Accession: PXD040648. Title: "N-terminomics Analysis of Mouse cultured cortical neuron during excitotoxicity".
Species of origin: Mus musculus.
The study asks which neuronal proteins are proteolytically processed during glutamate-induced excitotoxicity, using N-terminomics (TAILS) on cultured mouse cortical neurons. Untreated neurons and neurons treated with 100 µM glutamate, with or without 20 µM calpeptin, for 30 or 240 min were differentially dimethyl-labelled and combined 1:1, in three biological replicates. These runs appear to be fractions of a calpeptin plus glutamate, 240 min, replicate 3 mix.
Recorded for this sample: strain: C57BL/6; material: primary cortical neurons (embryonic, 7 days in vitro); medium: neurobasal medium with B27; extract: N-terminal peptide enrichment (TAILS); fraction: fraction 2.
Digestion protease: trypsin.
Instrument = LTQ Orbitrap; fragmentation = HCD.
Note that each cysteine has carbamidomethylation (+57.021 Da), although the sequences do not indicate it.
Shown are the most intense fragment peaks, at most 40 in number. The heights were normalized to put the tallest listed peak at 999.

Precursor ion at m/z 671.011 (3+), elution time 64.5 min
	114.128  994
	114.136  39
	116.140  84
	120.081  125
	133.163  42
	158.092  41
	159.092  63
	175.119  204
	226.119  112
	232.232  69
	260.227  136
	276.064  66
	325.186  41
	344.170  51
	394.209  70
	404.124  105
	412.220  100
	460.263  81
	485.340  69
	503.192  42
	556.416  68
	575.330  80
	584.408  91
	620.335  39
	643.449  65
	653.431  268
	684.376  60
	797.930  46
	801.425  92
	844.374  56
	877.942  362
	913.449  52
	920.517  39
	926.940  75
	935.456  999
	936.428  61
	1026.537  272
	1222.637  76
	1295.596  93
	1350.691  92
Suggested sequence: (me2)-LDCQVQGRPQPEITWR
Certainty: fairly confident, 90%
Modified residues: dimethylation on the N-terminus
Chemical formula: C87H139N27O26S
Theoretical neutral mass: 2010.0105 Da
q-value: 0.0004
Neutral mass: 2010.011 Da
Order taken from the database: Q4-Q6, G7-R8, P9-Q10, P11-E12, I13-W15
What each peak is: 114.128: a(1), 158.092: y(1)-NH3, 159.092: immonium W, 175.119: y(1), 226.119: internal-PQ, 276.064: internal-DC, 344.170: y(2)-NH3, 404.124: internal-DCQ, 503.192: internal-DCQV, 575.330: y(4), 620.335: y(10)²⁺, 797.930: y(13)²⁺, 801.425: y(6), 877.942: y(14)²⁺, 926.940: y(15)-NH3²⁺, 935.456: y(15)²⁺, 1026.537: y(8), 1222.637: y(10)-NH3, 1350.691: y(11)-NH3